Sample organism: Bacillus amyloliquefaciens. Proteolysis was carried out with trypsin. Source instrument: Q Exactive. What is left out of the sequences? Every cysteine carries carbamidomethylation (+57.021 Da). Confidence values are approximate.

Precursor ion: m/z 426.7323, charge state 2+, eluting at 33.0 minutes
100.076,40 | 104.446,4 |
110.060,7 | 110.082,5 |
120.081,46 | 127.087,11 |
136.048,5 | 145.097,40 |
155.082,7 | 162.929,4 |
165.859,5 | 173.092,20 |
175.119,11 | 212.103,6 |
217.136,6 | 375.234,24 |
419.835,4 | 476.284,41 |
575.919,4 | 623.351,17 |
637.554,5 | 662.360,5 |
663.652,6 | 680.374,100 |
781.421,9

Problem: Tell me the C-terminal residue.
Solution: R, that is, arginine.

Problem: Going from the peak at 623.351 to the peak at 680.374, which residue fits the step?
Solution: Taking the difference yields 57.023, in agreement with glycine (G), residue mass 57.021.

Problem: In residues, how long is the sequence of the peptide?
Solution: 8 residues long.

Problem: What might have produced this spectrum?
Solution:
1. ATGFTSIR - near certain

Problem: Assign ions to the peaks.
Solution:
imm. F 120.08
a2 145.10
b2-18 155.08
b2 173.09
y1 175.12
b3-18 212.10
y3 375.23
y4 476.28
y5 623.35
y6-18 662.36
y6 680.37
y7 781.42